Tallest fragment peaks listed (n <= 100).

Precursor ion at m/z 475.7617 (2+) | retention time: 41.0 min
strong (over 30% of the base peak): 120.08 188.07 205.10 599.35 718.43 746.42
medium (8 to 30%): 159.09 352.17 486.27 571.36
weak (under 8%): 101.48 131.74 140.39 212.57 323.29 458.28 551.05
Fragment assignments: 120.08: imm F; 159.09: imm W; 205.10: y1; 352.17: y2; 486.27: b4; 571.36: a5; 599.35: b5; 718.43: a6; 746.42: b6
Peptide matches:
#1 TRDLLFW [very likely, 95%]
Monoisotopic mass: 949.5022 Da
Error: +7.0 ppm
Backbone bonds with an ion: 3 of 6
Protein: Ferredoxin--NADP+ reductase (SAMN02745219_02205, A0A1M6I5J4)
Peptide ends: one end was not made by the enzyme
Residues whose order the peaks leave open: T1-L4

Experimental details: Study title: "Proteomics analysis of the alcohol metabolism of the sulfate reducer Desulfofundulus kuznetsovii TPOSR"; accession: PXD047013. The specimen is from Desulfofundulus sp. TPOSR. Experimental condition: strain: TPOSR (DSM 110707); genome: GCF_011393055.1; material: cells; time: mid-exponential phase. Proteins were digested with trypsin. Instrument and fragmentation method: Orbitrap Exploris 480, HCD.